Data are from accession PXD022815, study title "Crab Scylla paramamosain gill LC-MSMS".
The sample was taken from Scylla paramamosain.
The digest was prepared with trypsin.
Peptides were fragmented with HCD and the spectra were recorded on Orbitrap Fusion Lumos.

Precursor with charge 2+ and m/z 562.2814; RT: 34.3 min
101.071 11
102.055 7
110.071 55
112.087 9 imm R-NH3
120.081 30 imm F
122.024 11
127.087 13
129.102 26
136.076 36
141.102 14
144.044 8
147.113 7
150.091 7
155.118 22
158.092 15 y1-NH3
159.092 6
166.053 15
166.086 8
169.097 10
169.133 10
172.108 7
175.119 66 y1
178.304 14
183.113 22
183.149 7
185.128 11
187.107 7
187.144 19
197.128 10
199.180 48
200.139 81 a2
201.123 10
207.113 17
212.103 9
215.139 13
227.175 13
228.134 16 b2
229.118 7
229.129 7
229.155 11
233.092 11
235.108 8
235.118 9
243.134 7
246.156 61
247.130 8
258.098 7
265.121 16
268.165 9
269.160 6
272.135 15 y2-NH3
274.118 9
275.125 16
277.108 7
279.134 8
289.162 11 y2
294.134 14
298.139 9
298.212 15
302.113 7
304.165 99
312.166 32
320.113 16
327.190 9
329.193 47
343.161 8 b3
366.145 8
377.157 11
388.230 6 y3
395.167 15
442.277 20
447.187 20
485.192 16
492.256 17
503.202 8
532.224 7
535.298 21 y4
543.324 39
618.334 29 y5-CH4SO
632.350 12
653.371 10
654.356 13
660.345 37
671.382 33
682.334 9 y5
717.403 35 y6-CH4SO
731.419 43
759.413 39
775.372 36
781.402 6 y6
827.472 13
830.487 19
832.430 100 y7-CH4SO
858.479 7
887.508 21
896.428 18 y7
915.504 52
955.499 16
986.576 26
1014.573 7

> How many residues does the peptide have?
9 amino acid residues.

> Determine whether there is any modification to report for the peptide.
Yep: oxidation on M5.

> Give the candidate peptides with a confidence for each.
1. NIDVM(+15.99)FVNR 99%

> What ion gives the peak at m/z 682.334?
The ion y5 gives the peak at m/z 682.334; it corresponds to the last 5 residues (MFVNR), charge 1+.

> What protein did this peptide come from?
Lipocalin/cytosolic fatty-acid binding domain-containing protein (O3P69_005042, A0AAW0UB58), residues 175 to 183.

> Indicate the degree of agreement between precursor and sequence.
m/z calculated: 562.2819. Resulting error: -0.8 ppm.

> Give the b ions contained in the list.
b2 and b3.